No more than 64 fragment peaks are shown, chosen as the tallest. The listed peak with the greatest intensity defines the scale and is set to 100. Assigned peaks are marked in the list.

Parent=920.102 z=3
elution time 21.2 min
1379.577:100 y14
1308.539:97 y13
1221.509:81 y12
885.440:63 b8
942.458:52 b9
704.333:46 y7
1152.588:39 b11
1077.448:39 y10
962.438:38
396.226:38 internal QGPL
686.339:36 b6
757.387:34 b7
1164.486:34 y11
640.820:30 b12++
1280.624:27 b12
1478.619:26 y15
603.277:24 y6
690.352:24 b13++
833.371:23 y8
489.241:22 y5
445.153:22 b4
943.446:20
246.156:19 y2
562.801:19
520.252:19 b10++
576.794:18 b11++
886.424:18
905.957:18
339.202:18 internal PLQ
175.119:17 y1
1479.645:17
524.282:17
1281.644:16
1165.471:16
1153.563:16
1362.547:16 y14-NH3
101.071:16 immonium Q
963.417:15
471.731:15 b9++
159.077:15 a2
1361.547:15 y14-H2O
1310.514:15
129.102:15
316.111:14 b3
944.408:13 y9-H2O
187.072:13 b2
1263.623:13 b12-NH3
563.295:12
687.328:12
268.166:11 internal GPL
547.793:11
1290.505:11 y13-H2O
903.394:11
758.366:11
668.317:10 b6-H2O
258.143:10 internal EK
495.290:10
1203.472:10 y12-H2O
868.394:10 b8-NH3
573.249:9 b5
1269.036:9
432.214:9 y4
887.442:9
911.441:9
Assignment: DAEEKIAQGPLQVASGSDEETNGGEAR, firm
Calculated monoisotopic mass: 2757.2689 Da
Bonds covered: 23 of 26
Source protein: Translation initiation factor IF-2 (infB, A0A8S0W4N6)
Location: 81-107
Residues whose order the peaks leave open: D1-A2, D18-E19, G24-E25

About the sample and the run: The biological material was derived from Acididesulfobacillus acetoxydans. Conditions of this sample: strain: DSM 29876; material: cells; medium: anoxic basal medium with glycerol and yeast extract; time: mid-exponential phase; treatment: sulfate as electron acceptor (20 mM sulfate). Proteins were digested with trypsin. The instrument in this experiment was Orbitrap Exploris 480; ions were fragmented by HCD.